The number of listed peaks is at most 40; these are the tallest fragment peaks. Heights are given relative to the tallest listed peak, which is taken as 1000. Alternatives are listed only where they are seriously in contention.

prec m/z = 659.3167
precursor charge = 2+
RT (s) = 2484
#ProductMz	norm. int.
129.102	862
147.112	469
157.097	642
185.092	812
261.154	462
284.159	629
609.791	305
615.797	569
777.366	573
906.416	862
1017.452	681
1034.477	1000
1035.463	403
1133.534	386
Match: SPVQENSSDLNK
Match probability: 99%
Modifications: none
Calculated mass: 1316.6208 Da
Share of listed intensity explained: 92%
Bond coverage: 7 of 11
Protein match: Claudin domain-containing protein 1 (CLDND1, Q9NY35)
Protein positions: 37-48
Taxon: Homo sapiens
Peak assignments: {"y1-H2O": 129.102, "y1": 147.112, "a2": 157.097, "b2": 185.092, "y2": 261.154, "b3": 284.159, "y11 2+": 615.797, "y7": 777.366, "y8": 906.416, "y9-NH3": 1017.452, "y9": 1034.477, "y10": 1133.534}

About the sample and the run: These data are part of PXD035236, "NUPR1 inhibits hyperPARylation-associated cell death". The origin of the sample is Homo sapiens. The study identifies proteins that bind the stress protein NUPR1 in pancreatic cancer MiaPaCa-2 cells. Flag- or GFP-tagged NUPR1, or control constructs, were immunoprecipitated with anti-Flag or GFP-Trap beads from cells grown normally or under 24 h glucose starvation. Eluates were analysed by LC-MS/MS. Peptides were produced with trypsin as the protease. Run on Q Exactive Plus, fragmented with HCD.